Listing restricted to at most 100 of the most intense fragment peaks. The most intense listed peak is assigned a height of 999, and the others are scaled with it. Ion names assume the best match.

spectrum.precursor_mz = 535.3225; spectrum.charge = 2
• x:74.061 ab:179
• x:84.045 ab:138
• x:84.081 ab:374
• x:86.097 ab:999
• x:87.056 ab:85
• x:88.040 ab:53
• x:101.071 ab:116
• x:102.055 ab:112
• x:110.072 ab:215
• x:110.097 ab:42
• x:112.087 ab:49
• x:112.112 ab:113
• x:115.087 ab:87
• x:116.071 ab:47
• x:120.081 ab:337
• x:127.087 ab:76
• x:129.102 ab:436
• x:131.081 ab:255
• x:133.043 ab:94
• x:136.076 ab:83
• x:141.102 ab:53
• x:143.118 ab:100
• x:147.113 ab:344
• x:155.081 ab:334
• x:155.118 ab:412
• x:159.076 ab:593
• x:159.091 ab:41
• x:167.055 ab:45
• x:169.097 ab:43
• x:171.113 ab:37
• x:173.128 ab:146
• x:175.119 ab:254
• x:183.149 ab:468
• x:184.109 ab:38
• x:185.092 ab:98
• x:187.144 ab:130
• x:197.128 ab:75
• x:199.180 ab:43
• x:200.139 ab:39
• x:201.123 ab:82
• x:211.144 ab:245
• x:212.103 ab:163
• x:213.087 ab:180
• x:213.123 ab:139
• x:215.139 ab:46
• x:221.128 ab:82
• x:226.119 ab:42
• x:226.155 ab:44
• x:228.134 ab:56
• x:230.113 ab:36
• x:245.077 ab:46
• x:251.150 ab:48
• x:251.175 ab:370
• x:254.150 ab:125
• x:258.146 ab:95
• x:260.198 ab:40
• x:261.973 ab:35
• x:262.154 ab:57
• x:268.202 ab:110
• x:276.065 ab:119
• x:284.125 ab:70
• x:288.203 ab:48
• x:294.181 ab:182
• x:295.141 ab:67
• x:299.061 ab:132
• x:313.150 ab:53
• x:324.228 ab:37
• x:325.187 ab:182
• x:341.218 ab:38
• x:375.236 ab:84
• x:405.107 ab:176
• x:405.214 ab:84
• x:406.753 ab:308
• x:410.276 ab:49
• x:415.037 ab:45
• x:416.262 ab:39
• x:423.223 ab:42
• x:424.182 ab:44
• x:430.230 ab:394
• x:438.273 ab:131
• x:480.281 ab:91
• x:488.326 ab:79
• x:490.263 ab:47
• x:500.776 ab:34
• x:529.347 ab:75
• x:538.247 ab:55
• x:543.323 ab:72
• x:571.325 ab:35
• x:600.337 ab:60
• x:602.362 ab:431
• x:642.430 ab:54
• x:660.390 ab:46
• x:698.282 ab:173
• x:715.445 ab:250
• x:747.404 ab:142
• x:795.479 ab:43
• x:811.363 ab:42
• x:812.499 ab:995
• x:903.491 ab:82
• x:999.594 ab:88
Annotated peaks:
175.119 y1
262.154 y2
375.236 y3
488.326 y4
602.362 y5
715.445 y6
812.499 y7
406.753 y7++
159.076 b2
258.146 b3
795.479 y7-NH3
131.081 a2
325.187 internal PLN
341.218 internal LNL
438.273 internal PLNL
86.097 imm. L/I
87.056 imm. N
112.087 imm. R-NH3
Suggested sequence: SAVPLNLISR
Probability: 99%
Other possibilities: nothing close
PTMs: none | Chemical formula: C47H84N14O14 | Calculated monoisotopic mass: 1068.6291 Da | Peptide ends: one end was not made by the enzyme

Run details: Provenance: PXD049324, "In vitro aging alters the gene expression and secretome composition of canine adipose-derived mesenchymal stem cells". Biological source: Canis lupus familiaris. Experimental condition: strain: adipose-derived mesenchymal stem cells; material: secretome (conditioned culture medium); health: healthy donor; medium: serum-free DMEM low glucose, 48 h; extract: TCA/deoxycholate protein precipitation, trypsin digest. Peptides were produced with trypsin as the protease. Data acquired on Q Exactive Plus.